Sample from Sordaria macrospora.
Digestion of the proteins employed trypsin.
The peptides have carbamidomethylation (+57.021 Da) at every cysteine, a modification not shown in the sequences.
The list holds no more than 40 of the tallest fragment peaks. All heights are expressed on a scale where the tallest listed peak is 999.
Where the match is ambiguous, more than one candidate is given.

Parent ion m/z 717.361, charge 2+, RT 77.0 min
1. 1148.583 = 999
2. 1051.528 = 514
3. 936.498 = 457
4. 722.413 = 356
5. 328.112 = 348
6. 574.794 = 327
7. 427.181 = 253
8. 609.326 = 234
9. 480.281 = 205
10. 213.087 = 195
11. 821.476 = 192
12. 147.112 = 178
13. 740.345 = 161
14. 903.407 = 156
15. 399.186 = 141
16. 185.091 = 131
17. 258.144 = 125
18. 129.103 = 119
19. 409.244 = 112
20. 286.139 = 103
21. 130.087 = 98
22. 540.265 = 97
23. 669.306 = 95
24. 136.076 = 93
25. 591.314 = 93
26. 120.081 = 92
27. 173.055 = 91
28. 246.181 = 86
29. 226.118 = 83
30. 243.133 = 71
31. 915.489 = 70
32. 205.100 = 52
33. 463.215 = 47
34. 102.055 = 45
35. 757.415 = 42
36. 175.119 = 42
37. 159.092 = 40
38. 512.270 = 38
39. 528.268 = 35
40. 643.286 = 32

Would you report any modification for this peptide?
No, none to report.

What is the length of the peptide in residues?
Residue count: 13.

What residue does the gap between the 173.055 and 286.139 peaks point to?
Between the peaks lies a gap of 113.084, matching leucine or isoleucine (L/I), for which the residue mass is 113.084.

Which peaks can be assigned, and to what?
* 147.11 = y1 +K
* 246.18 = y2 +V
* 409.24 = y3 +Y
* 480.28 = y4 +A
* 609.33 = y5 +E
* 722.41 = y6 +I
* 821.48 = y7 +V
* 936.50 = y8 +D
* 1051.53 = y9 +D
* 1148.58 = y10 +P
* 574.79 = y10++
* 173.06 = b2 +DG
* 286.14 = b3 +L
* 129.10 = y1-H2O
* 130.09 = y1-NH3
* 591.31 = y5-H2O
* 258.14 = a3
* 185.09 = internal-PD-CO
* 213.09 = internal-PD
* 243.13 = internal-IE
* 328.11 = internal-PDD
* 427.18 = internal-PDDV
* 463.22 = internal-EAYV
* 540.27 = internal-PDDVI
* 669.31 = internal-PDDVIE
* 102.06 = imm E
* 136.08 = imm Y

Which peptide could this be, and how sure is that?
DGLPDDVIEAYVK (99%)

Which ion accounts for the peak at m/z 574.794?
m/z 574.794: y10++, the last 10 residues (PDDVIEAYVK), charge 2+.

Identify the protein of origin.
Maf-like protein (SMACR_02861, A0A8S8ZX43), residues 206 to 218.

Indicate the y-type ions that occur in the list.
y1, y2, y3, y4, y5, y6, y7, y8, y9 and y10.

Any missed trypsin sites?
No missed sites.